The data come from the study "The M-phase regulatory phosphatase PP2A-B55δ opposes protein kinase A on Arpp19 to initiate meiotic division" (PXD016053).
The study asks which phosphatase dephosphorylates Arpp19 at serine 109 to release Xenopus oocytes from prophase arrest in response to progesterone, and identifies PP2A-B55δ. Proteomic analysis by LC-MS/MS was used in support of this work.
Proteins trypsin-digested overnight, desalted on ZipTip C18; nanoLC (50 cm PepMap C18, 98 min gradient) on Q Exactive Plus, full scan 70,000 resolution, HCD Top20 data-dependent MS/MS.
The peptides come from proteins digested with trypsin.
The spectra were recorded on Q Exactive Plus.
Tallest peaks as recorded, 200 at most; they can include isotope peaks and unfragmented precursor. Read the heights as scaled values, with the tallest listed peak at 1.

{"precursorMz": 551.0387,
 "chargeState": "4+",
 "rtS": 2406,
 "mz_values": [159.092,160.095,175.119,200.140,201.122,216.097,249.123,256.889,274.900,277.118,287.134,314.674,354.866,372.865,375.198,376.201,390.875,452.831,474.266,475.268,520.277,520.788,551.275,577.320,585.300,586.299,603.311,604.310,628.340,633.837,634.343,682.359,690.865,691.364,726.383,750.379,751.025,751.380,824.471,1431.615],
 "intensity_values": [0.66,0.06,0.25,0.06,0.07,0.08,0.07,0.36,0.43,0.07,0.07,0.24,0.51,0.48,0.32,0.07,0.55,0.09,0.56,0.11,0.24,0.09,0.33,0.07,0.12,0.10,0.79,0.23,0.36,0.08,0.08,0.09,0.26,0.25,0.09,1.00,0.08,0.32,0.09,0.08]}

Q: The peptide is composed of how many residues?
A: 19 amino acid residues.

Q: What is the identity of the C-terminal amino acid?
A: Arginine, symbol R.

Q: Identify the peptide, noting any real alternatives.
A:
* LRKDDPVTNLNNAFEVAER (99%)

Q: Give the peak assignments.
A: 750.379 y(6), 603.311 y(5), 474.266 y(4), 628.340 b(5), 751.380 y(6) 13C, 375.198 y(3), 690.865 b(12)^2, 691.364 b(12)^2 13C, 175.119 y(1), 314.674 b(5)^2, 520.277 b(9)^2, 604.310 y(5) 13C, 585.300 y(5)-18, 475.268 y(4) 13C, 726.383 b(13)^2, 633.837 b(11)^2, 634.343 b(11)^2 13C, 216.097 internal-TN, 287.134 y(2)-17, 277.118 internal-FE, 201.122 internal-VT, 376.201 y(3) 13C, 249.123 internal-FE-28

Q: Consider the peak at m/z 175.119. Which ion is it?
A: m/z 175.119 is y(1): the last residue (R), charge 1+.

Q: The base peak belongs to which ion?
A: For m/z 750.379, the assignment is y(6): the last 6 residues (FEVAER), charge 1+.

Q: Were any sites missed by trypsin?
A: 2, on the C-terminal side of R2 and K3.

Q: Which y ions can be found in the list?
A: y1, y3, y4, y5 and y6.